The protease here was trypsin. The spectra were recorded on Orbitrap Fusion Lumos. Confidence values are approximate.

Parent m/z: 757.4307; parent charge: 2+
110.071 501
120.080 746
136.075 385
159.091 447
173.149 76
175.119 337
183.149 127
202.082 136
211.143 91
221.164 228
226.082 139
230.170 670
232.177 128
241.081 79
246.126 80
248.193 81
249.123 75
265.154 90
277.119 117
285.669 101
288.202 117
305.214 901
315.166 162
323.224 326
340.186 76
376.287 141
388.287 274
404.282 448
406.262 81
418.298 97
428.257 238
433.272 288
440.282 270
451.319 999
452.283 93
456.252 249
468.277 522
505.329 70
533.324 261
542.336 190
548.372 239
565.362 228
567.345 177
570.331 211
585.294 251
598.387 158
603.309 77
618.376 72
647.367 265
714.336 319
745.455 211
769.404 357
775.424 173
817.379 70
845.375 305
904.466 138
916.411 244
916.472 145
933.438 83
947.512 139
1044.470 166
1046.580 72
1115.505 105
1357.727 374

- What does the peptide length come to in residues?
  A total of 7 residues.

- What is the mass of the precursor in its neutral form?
  1512.847 Da, which is the difference m/z − 1.00728 multiplied by 2.

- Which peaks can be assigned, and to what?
  451.319  y1
598.387  y2
745.455  y3
947.512  y5
1046.580  y6
468.277  b1
567.345  b2
769.404  b4
916.472  b5
440.282  a1
120.080  Imm-F
136.075  Imm-Y
305.214  cleaved tag

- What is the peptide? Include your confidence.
  #1 [TMTpro]-YVSDFFK[TMTpro]: 98%

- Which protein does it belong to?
  Phospholipid phosphatase 1 (Plpp1, Q61469), residues 245 to 251; the same sequence is also encoded elsewhere (other genes: 2).

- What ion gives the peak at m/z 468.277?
  That peak, m/z 468.277, is b1: the first residue (Y), charge 1+.